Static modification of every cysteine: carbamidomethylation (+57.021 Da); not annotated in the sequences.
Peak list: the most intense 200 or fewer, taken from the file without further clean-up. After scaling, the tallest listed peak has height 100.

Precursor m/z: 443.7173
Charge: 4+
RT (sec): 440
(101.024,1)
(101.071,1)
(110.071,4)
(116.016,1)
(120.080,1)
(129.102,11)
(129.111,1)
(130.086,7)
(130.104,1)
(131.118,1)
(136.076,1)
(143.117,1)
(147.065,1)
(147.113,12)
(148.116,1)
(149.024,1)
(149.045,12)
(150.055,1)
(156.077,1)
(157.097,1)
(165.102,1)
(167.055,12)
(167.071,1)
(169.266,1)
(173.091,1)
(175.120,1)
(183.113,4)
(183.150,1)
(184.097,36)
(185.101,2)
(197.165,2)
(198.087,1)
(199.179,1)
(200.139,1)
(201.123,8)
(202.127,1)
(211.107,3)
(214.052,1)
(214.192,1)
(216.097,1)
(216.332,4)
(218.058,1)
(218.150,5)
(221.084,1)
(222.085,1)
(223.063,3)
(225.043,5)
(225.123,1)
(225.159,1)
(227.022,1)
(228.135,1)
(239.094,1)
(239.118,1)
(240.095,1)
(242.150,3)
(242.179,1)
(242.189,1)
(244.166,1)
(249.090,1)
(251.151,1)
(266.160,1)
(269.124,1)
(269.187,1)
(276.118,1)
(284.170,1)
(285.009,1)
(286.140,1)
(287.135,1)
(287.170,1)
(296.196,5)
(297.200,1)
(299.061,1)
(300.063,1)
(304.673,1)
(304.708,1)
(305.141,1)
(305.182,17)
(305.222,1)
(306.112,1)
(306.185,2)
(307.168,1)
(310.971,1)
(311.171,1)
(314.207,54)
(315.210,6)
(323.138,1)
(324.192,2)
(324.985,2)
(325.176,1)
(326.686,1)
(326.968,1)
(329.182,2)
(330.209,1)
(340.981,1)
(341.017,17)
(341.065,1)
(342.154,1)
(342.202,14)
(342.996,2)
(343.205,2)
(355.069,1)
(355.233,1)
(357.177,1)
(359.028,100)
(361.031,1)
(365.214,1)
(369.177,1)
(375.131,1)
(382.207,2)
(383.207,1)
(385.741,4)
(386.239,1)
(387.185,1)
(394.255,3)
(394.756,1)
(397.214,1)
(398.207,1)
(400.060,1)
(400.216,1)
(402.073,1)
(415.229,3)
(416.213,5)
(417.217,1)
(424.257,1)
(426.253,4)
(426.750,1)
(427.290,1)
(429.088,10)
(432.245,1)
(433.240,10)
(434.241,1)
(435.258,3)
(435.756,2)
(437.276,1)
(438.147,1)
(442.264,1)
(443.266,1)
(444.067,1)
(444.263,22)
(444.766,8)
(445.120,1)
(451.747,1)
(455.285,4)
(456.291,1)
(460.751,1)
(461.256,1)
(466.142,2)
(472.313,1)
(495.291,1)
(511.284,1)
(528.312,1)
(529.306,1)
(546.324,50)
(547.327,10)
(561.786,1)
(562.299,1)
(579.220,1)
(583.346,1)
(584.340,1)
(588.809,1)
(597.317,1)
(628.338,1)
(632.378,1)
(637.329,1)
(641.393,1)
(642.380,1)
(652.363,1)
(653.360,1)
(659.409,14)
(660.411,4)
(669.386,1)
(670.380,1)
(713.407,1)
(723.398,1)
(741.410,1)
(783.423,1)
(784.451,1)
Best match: TM[Oxidation]GCLATTHSK[Succinyl]AIHK
Certainty: 90%
Modifications: oxidation on M2 and succinylation on K11
Monoisotopic mass: 1770.8393 Da
Precursor mass error: +0.5 ppm
Intensity explained: 7%
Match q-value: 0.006
Protein match: 4-aminobutyrate aminotransferase, mitochondrial (Abat, P61922)
Location: 221-235
Order not fixed by the main ion series: T1-M2, A6-T7, S10-I13
Labelled peaks:
147.11 → y1
284.17 → y2
783.42 → y6
460.75 → y7²⁺
511.28 → y8²⁺
597.32 → y10²⁺
249.09 → b2
306.11 → b3
466.14 → b4
579.22 → b5
129.10 → y1-H2O
130.09 → y1-NH3
266.16 → y2-H2O
451.75 → y7-H2O²⁺
588.81 → y10-NH3²⁺
438.15 → a4
110.07 → immonium H
130.10 → y1-H2O isotope
148.12 → y1 isotope
461.26 → y7²⁺ isotope

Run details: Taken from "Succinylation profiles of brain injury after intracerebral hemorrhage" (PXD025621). Source species: Mus musculus. Conditions of this sample: strain: C57BL/6; material: brain tissue; treatment: sham (saline injection); time: 3 days after surgery; extract: succinyllysine-enriched peptides. Digestion enzyme: trypsin. The measurements used Q Exactive HF as the mass spectrometer and HCD for fragmentation.